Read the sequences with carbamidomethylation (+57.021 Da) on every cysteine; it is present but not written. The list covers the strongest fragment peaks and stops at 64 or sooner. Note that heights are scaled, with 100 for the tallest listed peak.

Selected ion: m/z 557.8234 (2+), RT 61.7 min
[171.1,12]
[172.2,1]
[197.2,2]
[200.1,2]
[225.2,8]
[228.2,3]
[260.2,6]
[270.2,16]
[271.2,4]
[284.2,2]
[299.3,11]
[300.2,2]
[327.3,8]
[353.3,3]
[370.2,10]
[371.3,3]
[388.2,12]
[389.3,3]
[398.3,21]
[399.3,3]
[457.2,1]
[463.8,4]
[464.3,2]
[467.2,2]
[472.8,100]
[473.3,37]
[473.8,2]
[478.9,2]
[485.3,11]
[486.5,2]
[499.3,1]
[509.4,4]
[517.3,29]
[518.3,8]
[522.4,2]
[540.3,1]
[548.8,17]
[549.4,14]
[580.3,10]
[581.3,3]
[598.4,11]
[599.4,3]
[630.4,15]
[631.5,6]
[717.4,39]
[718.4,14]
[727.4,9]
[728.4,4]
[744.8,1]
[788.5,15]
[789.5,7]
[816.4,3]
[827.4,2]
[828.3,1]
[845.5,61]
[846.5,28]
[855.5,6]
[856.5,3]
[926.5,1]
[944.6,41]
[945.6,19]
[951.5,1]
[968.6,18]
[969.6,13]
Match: AVVGASLEQIK [99%]
Precursor mass error: -6.4 ppm
Matched intensity: 85%
Bond coverage: 9 of 10
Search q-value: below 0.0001
Taxon: Prymnesium parvum
Precursor neutral mass: 1113.632 Da
Residues the ladder does not order: A1-V2
Fragment annotation:
ion	m/z
b2	171.1
y2	260.2
b3	270.2
a4	299.3
b4	327.3
y3-H2O or a5	370.2
y3	388.2
y3 13C	389.3
b5	398.3
b5 13C	399.3
y9-H2O++	463.8
b6-H2O	467.2
y9++	472.8
b6	485.3
b6 13C	486.5
y4	517.3
y4 13C	518.3
parent-H2O++	548.8
b7-H2O	580.3
b7-H2O 13C	581.3
b7	598.4
b7 13C	599.4
y5	630.4
y5 13C	631.5
y6	717.4
y6 13C	718.4
b8	727.4
b8 13C	728.4
y7	788.5
y7 13C	789.5
y8	845.5
y8 13C	846.5
b9	855.5
b9 13C	856.5
y9	944.6
y9 13C	945.6
b10	968.6
b10 13C	969.6

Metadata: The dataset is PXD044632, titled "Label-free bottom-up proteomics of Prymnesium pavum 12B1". The sample derives from Prymnesium parvum. Conditions of this sample: strain: 12B1; material: lyophilized cell pellet; extract: tryptic peptides (urea/SDS lysate). Digestion: trypsin. Run on Orbitrap Fusion, fragmented with CID. Low-resolution MS/MS; allow 0.5 m/z on fragment masses.